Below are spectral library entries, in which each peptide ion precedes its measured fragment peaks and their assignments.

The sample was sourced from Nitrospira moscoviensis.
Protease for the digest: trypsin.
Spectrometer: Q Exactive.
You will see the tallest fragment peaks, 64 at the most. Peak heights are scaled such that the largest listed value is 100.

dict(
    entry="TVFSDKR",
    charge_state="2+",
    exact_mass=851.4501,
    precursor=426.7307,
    peaks={173.128: (100.0, "a2"), 652.362: 25.8, 129.102: 19.9, 70.066: 19.3, 303.214: (19.2, "y2"), 86.097: 19.0, 201.123: (17.3, "b2"), 175.118: (16.8, "y1"), 84.081: (15.4, "K-NH3 immonium"), 120.080: (14.0, "F immonium"), 72.081: (12.5, "V immonium"), 101.071: 10.4, 136.075: 9.7, 110.071: 8.4, 74.060: (7.9, "a1"), 489.311: 7.9, 147.112: 7.7, 72.497: 7.0, 72.502: 7.0, 505.270: (6.2, "y4"), 336.802: 5.3, 338.802: 5.0, 130.086: 4.8, 128.107: 4.5, 305.155: 4.2, 326.690: 4.0, 84.045: 3.7, 325.809: 3.6, 155.117: 3.6, 204.134: 3.5, 370.772: 3.4, 836.160: 3.4, 378.711: 3.3, 418.233: (3.3, "y3"), 72.505: 3.2, 338.180: 3.0, 157.133: 3.0, 62.195: 3.0, 187.142: 2.8, 127.124: 2.8, 286.186: (2.7, "y2-NH3"), 335.806: 2.7, 779.318: 2.6, 92.910: 2.6, 246.391: 2.4, 402.280: 2.4, 252.009: 2.3, 480.406: 2.3, 532.648: 2.3, 471.124: 2.2, 75.257: 2.2, 178.470: 2.1, 229.932: 2.1, 110.622: 2.1, 66.509: 2.1, 77.655: 2.1, 65.815: 1.9}
)
Confidence: 95%

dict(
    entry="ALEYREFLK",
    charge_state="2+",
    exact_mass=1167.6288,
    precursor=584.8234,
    peaks={86.097: (100.0, "L/I immonium"), 157.134: (57.0, "a2"), 129.103: (45.5, "y1-H2O"), 84.082: (35.9, "K-NH3 immonium"), 147.113: (33.0, "y1"), 130.087: (31.0, "y1-NH3"), 120.081: (22.6, "F immonium"), 136.076: (22.3, "Y immonium"), 185.129: (20.9, "b2"), 110.072: 19.5, 984.516: (13.0, "y7"), 909.449: (12.4, "b7"), 175.120: 11.4, 216.098: 10.9, 994.536: (9.8, "a8"), 84.045: (8.0, "E-H2O immonium"), 102.056: (7.9, "E immonium"), 855.474: (7.6, "y6"), 197.129: 7.6, 762.380: (7.3, "b6"), 105.066: 7.2, 881.453: (6.7, "a7"), 624.322: 6.4, 260.198: (6.3, "y2"), 838.416: 5.8, 101.072: 5.3, 104.054: 5.0, 249.160: 4.8, 169.134: 3.9, 115.087: 3.9, 277.155: 3.7, 441.229: 3.7, 856.428: 3.6, 1022.532: (3.6, "b8"), 267.118: 3.6, 549.307: (3.3, "y8++"), 967.503: 3.3, 87.056: 3.3, 159.077: 3.1, 215.140: 3.0, 159.092: 2.9, 496.255: 2.8, 143.118: 2.8, 158.093: 2.7, 185.165: 2.6, 697.327: 2.6, 966.491: 2.6, 219.114: 2.6, 758.416: 2.6, 155.082: 2.5, 181.061: 2.4, 173.129: 2.4, 217.137: 2.3, 681.366: 2.3, 1023.518: 2.3, 187.072: 2.3, 734.380: (2.3, "a6"), 727.370: 2.2, 186.125: 2.2, 187.144: 2.2, 725.326: 2.2, 314.171: (2.2, "b3"), 129.066: 2.1, 242.150: 2.1}
)
Confidence: 99%

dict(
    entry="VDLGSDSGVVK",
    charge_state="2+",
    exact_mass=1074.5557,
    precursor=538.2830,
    peaks={86.097: (100.0, "L/I immonium"), 299.060: 65.8, 301.058: 56.7, 748.379: (43.0, "y8"), 215.101: (35.9, "b2"), 167.054: 30.2, 187.107: (23.6, "a2"), 147.112: (20.0, "y1"), 169.096: 19.9, 129.102: (18.3, "y1-H2O"), 417.034: 18.2, 489.301: (15.4, "y5"), 246.179: (15.4, "y2"), 861.464: (13.3, "y9"), 223.063: 13.0, 976.486: (12.3, "y10"), 201.122: 11.9, 84.081: (11.8, "K-NH3 immonium"), 691.354: (10.6, "y7"), 130.086: (10.6, "y1-NH3"), 91.058: 10.5, 168.055: 10.2, 346.972: 9.4, 361.026: 9.1, 239.094: 9.0, 175.118: 8.6, 169.051: 8.1, 149.044: 8.0, 104.053: 7.9, 485.195: 6.7, 244.128: (6.7, "internal-SGV"), 143.117: (6.6, "internal-LG-CO"), 416.033: 6.6, 360.027: 6.4, 101.071: 6.1, 171.112: (6.1, "internal-LG"), 503.207: 6.0, 415.035: 5.8, 402.268: (5.6, "y4"), 345.974: 5.6, 281.050: 5.6, 225.041: 5.5, 359.027: 5.4, 730.361: (5.0, "y8-H2O"), 430.619: 5.0, 344.976: 4.9, 120.081: 4.6, 359.155: (4.5, "internal-DSGV"), 84.045: 4.5, 241.090: 4.4, 186.123: 4.2, 141.101: 3.9, 404.139: 3.6, 173.127: 3.5, 224.063: 3.4, 604.325: (3.4, "y6"), 731.320: (3.3, "b8"), 283.047: 3.2, 187.143: 3.1, 529.256: 3.1, 418.190: 3.1, 588.296: 3.0, 228.168: (2.8, "y2-H2O"), 329.108: 2.8}
)
Confidence: 99%